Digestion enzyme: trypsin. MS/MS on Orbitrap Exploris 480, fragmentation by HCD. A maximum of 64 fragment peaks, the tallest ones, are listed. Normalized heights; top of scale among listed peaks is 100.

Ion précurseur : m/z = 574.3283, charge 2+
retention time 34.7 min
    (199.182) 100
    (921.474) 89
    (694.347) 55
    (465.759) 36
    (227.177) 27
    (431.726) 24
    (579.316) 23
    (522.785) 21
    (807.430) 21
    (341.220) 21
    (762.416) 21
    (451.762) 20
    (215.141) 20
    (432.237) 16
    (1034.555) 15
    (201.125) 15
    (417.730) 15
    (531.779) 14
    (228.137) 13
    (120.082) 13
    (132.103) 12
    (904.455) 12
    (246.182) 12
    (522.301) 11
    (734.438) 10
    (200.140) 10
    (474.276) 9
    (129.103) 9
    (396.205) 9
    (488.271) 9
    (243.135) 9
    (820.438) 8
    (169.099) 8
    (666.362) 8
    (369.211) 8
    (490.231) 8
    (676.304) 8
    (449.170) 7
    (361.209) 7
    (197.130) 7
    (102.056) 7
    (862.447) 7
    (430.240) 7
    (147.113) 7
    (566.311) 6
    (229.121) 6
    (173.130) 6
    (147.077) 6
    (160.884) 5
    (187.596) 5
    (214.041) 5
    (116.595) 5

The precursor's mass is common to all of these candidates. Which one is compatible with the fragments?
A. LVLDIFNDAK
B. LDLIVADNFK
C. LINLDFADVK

LINLDFADVK, candidate C.

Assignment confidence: 0.90
Annotation: imm. F 120.082 | y1-H2O 129.103 | y1 147.113 | a2 199.182 | int. IN-CO 200.140 | int. LD-CO 201.125 | b2 227.177 | int. IN 228.137 | int. LD 229.121 | y2 246.182 | b3 341.220 | y3 361.209 | int. DFAD 449.170 | int. NLDF 490.231 | y5 579.316 | y6 694.347 | y7 807.430 | y8-NH3 904.455 | y8 921.474 | y9 1034.555